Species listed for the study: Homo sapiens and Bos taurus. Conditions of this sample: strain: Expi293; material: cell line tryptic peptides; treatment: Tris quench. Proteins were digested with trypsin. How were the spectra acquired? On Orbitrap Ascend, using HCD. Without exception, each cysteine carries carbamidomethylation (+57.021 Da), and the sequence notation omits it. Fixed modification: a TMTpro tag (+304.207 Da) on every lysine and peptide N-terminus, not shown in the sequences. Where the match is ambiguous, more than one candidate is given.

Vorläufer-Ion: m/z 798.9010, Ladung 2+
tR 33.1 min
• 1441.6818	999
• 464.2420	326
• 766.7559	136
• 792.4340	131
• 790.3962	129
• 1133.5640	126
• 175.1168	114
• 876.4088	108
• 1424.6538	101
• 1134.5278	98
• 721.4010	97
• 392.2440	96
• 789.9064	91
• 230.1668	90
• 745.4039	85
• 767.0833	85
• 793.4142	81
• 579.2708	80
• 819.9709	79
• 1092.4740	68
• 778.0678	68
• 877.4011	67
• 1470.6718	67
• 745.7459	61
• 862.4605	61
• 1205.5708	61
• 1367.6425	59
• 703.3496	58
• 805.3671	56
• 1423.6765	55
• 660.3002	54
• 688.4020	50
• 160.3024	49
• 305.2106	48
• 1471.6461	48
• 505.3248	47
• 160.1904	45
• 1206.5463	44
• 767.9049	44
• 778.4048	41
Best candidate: SLSEAPEDTSTR
Confidence: 0.99
Elemental formula: C59[13C]7H110N16[15N]2O27; Calculated mass: 1595.7963 Da; Precursor error: -5.6 ppm; Intensity explained: 38%; Backbone bonds with an ion: 7 of 11; Protein match: Eukaryotic translation initiation factor 2D (EIF2D, P41214); Position in protein: 237-248; Protein's organism: Homo sapiens; Measured neutral mass: 1595.787 Da
Interpreted peaks:
• 1441.6818	999 [unassigned]
• 464.2420	326 [y4]
• 766.7559	136 [unassigned]
• 792.4340	131 [b5]
• 790.3962	129 [p-NH3++]
• 1133.5640	126 [b8]
• 175.1168	114 [y1]
• 876.4088	108 [y8]
• 1424.6538	101 [unassigned]
• 1134.5278	98 [unassigned]
• 721.4010	97 [b4]
• 392.2440	96 [b1]
• 789.9064	91 [p-H2O++]
• 230.1668	90 [unassigned]
• 745.4039	85 [unassigned]
• 767.0833	85 [unassigned]
• 793.4142	81 [unassigned]
• 579.2708	80 [y5]
• 819.9709	79 [unassigned]
• 1092.4740	68 [y10]
• 778.0678	68 [unassigned]
• 877.4011	67 [unassigned]
• 1470.6718	67 [unassigned]
• 745.7459	61 [unassigned]
• 862.4605	61 [unassigned]
• 1205.5708	61 [y11]
• 1367.6425	59 [unassigned]
• 703.3496	58 [unassigned]
• 805.3671	56 [y7]
• 1423.6765	55 [unassigned]
• 660.3002	54 [unassigned]
• 688.4020	50 [unassigned]
• 160.3024	49 [unassigned]
• 305.2106	48 [whole tag]
• 1471.6461	48 [unassigned]
• 505.3248	47 [b2]
• 160.1904	45 [unassigned]
• 1206.5463	44 [unassigned]
• 767.9049	44 [unassigned]
• 778.4048	41 [unassigned]